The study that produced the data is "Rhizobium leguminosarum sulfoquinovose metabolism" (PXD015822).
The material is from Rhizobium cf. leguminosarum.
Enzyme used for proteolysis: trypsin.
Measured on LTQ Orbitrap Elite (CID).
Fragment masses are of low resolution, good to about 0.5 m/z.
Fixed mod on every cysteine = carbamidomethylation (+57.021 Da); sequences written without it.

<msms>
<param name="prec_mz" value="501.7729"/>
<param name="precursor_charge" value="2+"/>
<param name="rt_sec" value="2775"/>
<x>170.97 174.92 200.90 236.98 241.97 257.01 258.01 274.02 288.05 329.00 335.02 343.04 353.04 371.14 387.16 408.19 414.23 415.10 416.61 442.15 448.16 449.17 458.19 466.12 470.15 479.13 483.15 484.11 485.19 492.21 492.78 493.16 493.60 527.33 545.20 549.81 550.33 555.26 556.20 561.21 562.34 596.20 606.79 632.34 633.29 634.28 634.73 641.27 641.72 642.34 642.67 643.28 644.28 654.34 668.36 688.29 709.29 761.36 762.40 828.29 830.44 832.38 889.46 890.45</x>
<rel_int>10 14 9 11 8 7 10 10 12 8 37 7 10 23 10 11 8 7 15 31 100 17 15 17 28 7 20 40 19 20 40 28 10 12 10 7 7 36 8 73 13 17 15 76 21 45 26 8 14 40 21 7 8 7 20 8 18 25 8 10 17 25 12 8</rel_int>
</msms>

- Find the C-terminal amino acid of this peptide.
  R = arginine.

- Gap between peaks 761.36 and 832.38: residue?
  A gap of 71.02 fits alanine (A), residue mass 71.04.

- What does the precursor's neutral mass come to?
  A neutral mass of 1001.531 Da follows from (m/z − 1.00728) × 2.

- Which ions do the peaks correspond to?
  174.92: y1 +R, 335.02: y2 +C, 448.16: y3 +L, 561.21: y4 +I, 632.34: y5 +A, 761.36: y6 +E, 832.38: y7 +A, 889.46: y8 +G, 170.97: b2 +LG, 241.97: b3 +A, 371.14: b4 +E, 442.15: b5 +A, 555.26: b6 +I, 668.36: b7 +L, 828.29: b8 +C, 353.04: b4-H2O, 414.23: a5, 492.78: precursor-H2O^2, 449.17: y3 M+1, 556.20: b6 M+1, 562.34: y4 M+1, 633.29: y5 M+1, 762.40: y6 M+1, 890.45: y8 M+1

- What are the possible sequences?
  1. LGAEAILCR [0.99]

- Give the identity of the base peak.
  The peak at m/z 448.16 is the ion y3, which here means the last 3 residues (LCR), charge 1+.

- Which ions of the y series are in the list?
  y1, y2, y3, y4, y5, y6, y7 and y8.

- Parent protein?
  Formate--tetrahydrofolate ligase (fhs, B5ZYA2, Rhizobium leguminosarum), residues 402 to 410 (not unique: other genes encoding it, 1).